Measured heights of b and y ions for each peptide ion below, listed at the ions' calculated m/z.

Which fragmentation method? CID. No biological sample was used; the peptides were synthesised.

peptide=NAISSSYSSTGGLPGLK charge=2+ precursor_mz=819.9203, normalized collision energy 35
1492.728; 12 = b_16
1453.753; 4 = y_15
1379.644; 2 = b_15
1340.669; 62 = y_14
1322.622; 7 = b_14
1253.637; 18 = y_13
1225.570; 73 = b_13
1166.605; 17 = y_12
1112.485; 9 = b_12
1079.573; 29 = y_11
1055.464; 6 = b_11
998.443; 6 = b_10
916.510; 47 = y_10
897.395; 5 = b_9
829.478; 29 = y_9
810.363; 28 = b_8
762.899; 7 = y_16++
742.446; 20 = y_8
727.380; 28 = y_15++
723.331; 10 = b_7
670.838; 3 = y_14++
641.398; 24 = y_7
627.322; 2 = y_13++
584.377; 16 = y_6
560.267; 5 = b_6
527.355; 8 = y_5
473.235; 2 = b_5
415.243; 10 = y_9++
414.271; 100 = y_4
386.203; 4 = b_4
371.727; 1 = y_8++
317.218; 4 = y_3
299.171; 13 = b_3
260.197; 1 = y_2

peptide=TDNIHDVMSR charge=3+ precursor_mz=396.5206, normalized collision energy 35
744.346; 3 = y_6
607.287; 6 = y_5
543.753; 30 = y_9++
492.260; 5 = y_4
486.240; 100 = y_8++
429.219; 8 = y_7++
372.677; 9 = y_6++
348.651; 3 = b_6++
331.125; 1 = b_3
291.138; 4 = b_5++
262.151; 4 = y_2
217.082; 12 = b_2
175.119; 2 = y_1

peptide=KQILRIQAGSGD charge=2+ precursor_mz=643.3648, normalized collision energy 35
1157.627; 46 = y_11
1029.569; 70 = y_10
1008.631; 5 = b_9
951.610; 21 = b_8
916.485; 46 = y_9
880.573; 54 = b_7
803.401; 35 = y_8
752.514; 22 = b_6
579.317; 22 = y_11++
576.846; 100 = b_11++
548.335; 49 = b_10++
534.215; 16 = y_6
515.288; 11 = y_10++
504.819; 21 = b_9++
483.329; 21 = b_4
476.309; 33 = b_8++
458.746; 8 = y_9++
440.790; 10 = b_7++
406.157; 21 = y_5
370.245; 13 = b_3
335.120; 8 = y_4
278.098; 6 = y_3
257.161; 6 = b_2

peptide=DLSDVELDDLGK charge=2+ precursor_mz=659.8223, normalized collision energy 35
1172.532; 4 = b_11
1115.510; 12 = b_10
1090.526; 60 = y_10
1003.494; 25 = y_9
1002.426; 4 = b_9
888.467; 30 = y_8
887.399; 9 = b_8
789.399; 100 = y_7
772.372; 22 = b_7
602.309; 7 = y_11++
547.272; 35 = y_5
545.767; 11 = y_10++
530.246; 43 = b_5
502.251; 12 = y_9++
444.737; 1 = y_8++
432.245; 20 = y_4
431.177; 16 = b_4
395.203; 2 = y_7++
317.218; 8 = y_3
316.150; 6 = b_3
229.118; 15 = b_2
204.134; 6 = y_2

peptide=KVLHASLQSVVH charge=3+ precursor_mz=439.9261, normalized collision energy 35
1063.626; 2 = b_10
877.525; 2 = b_8
840.457; 11 = y_8
769.420; 25 = y_7
749.467; 13 = b_7
682.388; 30 = y_6
636.383; 11 = b_6
595.338; 100 = y_11++
581.851; 28 = b_11++
569.304; 58 = y_5
549.351; 9 = b_5
545.804; 23 = y_10++
532.317; 44 = b_10++
489.262; 33 = y_9++
482.782; 15 = b_9++
478.314; 38 = b_4
441.246; 7 = y_4
420.732; 29 = y_8++
385.214; 8 = y_7++
375.237; 63 = b_7++
354.214; 13 = y_3
341.255; 22 = b_3
318.695; 32 = b_6++
285.156; 10 = y_5++
275.179; 15 = b_5++
255.145; 28 = y_2
239.660; 19 = b_4++
228.171; 2 = b_2
221.126; 2 = y_4++
156.077; 61 = y_1

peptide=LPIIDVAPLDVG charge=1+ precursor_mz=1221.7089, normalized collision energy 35
1146.677; 100 = b_11
1108.625; 2 = y_11
1047.609; 84 = b_10
1011.572; 3 = y_10
932.582; 12 = b_9
898.488; 3 = y_9
819.497; 5 = b_8
785.404; 3 = y_8
722.445; 69 = b_7
670.377; 1 = y_7
651.408; 16 = b_6
571.309; 19 = y_6
552.339; 7 = b_5
500.271; 14 = y_5

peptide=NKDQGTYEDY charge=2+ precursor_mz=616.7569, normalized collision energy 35
1118.464; 3 = y_9
1051.433; 64 = b_9
990.369; 52 = y_8
936.406; 100 = b_8
875.342; 12 = y_7
807.363; 59 = b_7
747.283; 47 = y_6
690.262; 11 = y_5
644.300; 60 = b_6
589.214; 56 = y_4
559.735; 7 = y_9++
543.252; 14 = b_5
526.220; 85 = b_9++
486.231; 42 = b_4
468.707; 12 = b_8++
426.151; 16 = y_3
358.172; 11 = b_3
297.108; 49 = y_2
243.145; 15 = b_2
182.081; 12 = y_1

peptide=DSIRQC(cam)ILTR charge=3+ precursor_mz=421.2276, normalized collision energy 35
873.425; 2 = b_7
790.424; 2 = y_6
760.341; 8 = b_6
662.365; 6 = y_5
600.310; 3 = b_5
573.824; 3 = y_9++
544.282; 3 = b_9++
530.308; 70 = y_8++
502.335; 20 = y_4
493.758; 7 = b_8++
473.766; 75 = y_7++
472.251; 4 = b_4
437.216; 32 = b_7++
395.716; 5 = y_6++
389.251; 100 = y_3
380.674; 26 = b_6++
331.686; 4 = y_5++
316.150; 2 = b_3
300.659; 7 = b_5++
276.167; 15 = y_2
251.671; 3 = y_4++
236.629; 3 = b_4++
203.066; 11 = b_2
195.129; 2 = y_3++
175.119; 11 = y_1

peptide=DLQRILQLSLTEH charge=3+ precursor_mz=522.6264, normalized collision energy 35
980.589; 2 = b_8
940.510; 2 = y_8
867.505; 16 = b_7
827.426; 18 = y_7
739.446; 16 = b_6
705.901; 9 = b_12++
699.367; 39 = y_6
669.380; 57 = y_11++
641.380; 14 = b_11++
626.362; 23 = b_5
605.351; 19 = y_10++
590.856; 9 = b_10++
586.283; 57 = y_5
534.314; 24 = b_9++
527.301; 1 = y_9++
513.278; 78 = b_4
499.251; 47 = y_4
490.798; 100 = b_8++
470.759; 21 = y_8++
434.256; 88 = b_7++
414.217; 11 = y_7++
386.167; 29 = y_3
370.227; 31 = b_6++
357.177; 4 = b_3
350.187; 8 = y_6++
313.685; 4 = b_5++
293.645; 2 = y_5++
285.119; 5 = y_2
257.143; 2 = b_4++
250.129; 1 = y_4++
229.118; 8 = b_2
156.077; 10 = y_1

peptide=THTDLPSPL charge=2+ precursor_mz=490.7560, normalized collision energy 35
752.357; 100 = b_7
665.325; 6 = b_6
568.273; 39 = b_5
526.324; 1 = y_5
455.188; 2 = b_4
425.209; 9 = b_8++
413.239; 33 = y_4
316.187; 6 = y_3
239.114; 1 = b_2
229.155; 82 = y_2

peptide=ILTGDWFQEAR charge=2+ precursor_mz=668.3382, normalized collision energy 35
1161.557; 6 = b_10
1109.501; 98 = y_9
1090.520; 8 = b_9
1008.453; 31 = y_8
961.478; 8 = b_8
951.432; 14 = y_7
836.405; 27 = y_6
833.419; 8 = b_7
686.351; 8 = b_6
650.326; 37 = y_5
611.796; 18 = y_10++
555.254; 100 = y_9++
503.257; 20 = y_4
500.271; 10 = b_5
375.199; 12 = y_3
328.223; 8 = b_3
246.156; 8 = y_2
227.175; 14 = b_2

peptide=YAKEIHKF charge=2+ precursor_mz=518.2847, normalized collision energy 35
872.499; 2 = y_7
870.483; 1 = b_7
801.462; 9 = y_6
742.388; 23 = b_6
673.367; 9 = y_5
605.329; 6 = b_5
544.324; 5 = y_4
492.245; 9 = b_4
436.753; 8 = y_7++
435.745; 100 = b_7++
431.240; 7 = y_3
401.235; 19 = y_6++
371.698; 2 = b_6++
363.203; 3 = b_3
294.181; 12 = y_2
235.108; 5 = b_2

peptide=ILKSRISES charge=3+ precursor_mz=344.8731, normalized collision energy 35
464.285; 100 = b_8++
460.264; 48 = y_8++
442.302; 4 = b_4
403.722; 28 = y_7++
399.763; 4 = b_7++
356.247; 3 = b_6++
299.705; 1 = b_5++
227.175; 12 = b_2
106.050; 7 = y_1

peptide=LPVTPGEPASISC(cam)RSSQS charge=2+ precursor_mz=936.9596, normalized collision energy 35
1662.775; 4 = y_16
1563.707; 14 = y_15
1465.747; 1 = b_14
1462.659; 100 = y_14
1365.606; 9 = y_13
1309.646; 3 = b_13
1308.585; 5 = y_12
1179.542; 97 = y_11
1082.490; 3 = y_10
1062.583; 5 = b_11
1011.452; 12 = y_9
949.499; 1 = b_10
924.420; 2 = y_8
884.438; 40 = b_17++
880.418; 17 = y_17++
862.467; 5 = b_9
831.891; 12 = y_16++
820.409; 2 = b_16++
811.336; 25 = y_7
782.357; 48 = y_15++
776.893; 2 = b_15++
733.377; 4 = b_14++
731.833; 76 = y_14++
724.304; 5 = y_6
694.377; 16 = b_7
683.307; 2 = y_13++
590.275; 6 = y_11++
565.334; 2 = b_6
564.274; 2 = y_5
411.260; 10 = b_4
310.213; 2 = b_3